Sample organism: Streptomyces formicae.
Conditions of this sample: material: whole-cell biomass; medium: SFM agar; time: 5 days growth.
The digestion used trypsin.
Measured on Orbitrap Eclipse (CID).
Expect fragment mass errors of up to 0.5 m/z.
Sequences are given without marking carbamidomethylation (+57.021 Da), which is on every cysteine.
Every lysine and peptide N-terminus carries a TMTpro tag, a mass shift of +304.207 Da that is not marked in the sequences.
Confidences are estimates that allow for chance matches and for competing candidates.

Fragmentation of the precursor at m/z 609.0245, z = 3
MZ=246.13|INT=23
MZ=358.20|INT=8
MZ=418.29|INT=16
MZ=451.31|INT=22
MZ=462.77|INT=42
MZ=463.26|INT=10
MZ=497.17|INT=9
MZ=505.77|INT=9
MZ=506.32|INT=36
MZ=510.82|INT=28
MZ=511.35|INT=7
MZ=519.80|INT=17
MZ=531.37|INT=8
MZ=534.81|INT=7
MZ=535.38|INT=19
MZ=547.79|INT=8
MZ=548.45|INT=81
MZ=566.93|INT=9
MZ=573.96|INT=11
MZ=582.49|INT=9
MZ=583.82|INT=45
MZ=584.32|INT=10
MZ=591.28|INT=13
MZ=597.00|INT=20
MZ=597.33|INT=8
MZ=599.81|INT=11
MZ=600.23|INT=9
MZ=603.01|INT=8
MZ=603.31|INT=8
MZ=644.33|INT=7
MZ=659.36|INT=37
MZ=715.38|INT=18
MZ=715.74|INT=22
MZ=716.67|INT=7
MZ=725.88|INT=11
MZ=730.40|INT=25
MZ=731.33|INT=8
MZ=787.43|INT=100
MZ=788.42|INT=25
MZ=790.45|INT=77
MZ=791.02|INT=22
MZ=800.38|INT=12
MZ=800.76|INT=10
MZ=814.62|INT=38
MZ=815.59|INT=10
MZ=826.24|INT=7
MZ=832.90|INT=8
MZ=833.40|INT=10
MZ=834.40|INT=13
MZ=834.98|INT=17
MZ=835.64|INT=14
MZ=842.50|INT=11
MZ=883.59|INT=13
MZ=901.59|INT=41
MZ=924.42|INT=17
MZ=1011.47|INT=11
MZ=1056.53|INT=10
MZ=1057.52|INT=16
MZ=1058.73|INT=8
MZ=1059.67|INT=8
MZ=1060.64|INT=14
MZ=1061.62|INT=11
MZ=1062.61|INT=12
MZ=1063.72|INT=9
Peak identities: y2 (246.13), y3-NH3 (358.20), b1 (418.29), y10(2+) (462.77), y11(2+) (506.32), b7(2+) (519.80), b2 (531.37), b8(2+) (548.45), y13-H2O(2+) (582.49), b9(2+) (583.82), y13(2+) (591.28), parent-H2O(3+) (603.01), b3 (644.33), y7 (659.36), b13(2+) (725.88), y8 (730.40), y8+i (731.33), y9 (787.43), y9+i (788.42), b14(2+) (790.45), b5 (814.62), b5+i (815.59), b15(2+) (826.24), b6-H2O (883.59), b6 (901.59), y10 (924.42), y11 (1011.47)
Sequence: LLLAVSHGAGGGIEAR
Conf.: confident, 99%
Other possibilities: -
Monoisotopic mass: 1824.0542 Da
Mass error: -1.4 ppm
Explained intensity: 62%
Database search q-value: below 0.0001
Protein match: Esterase/lipase/thioesterase family active site (KY5_5341, A0A291QF70)
Position in protein: 28-43
Organism: Streptomyces formicae
Observed mass: 1824.052 Da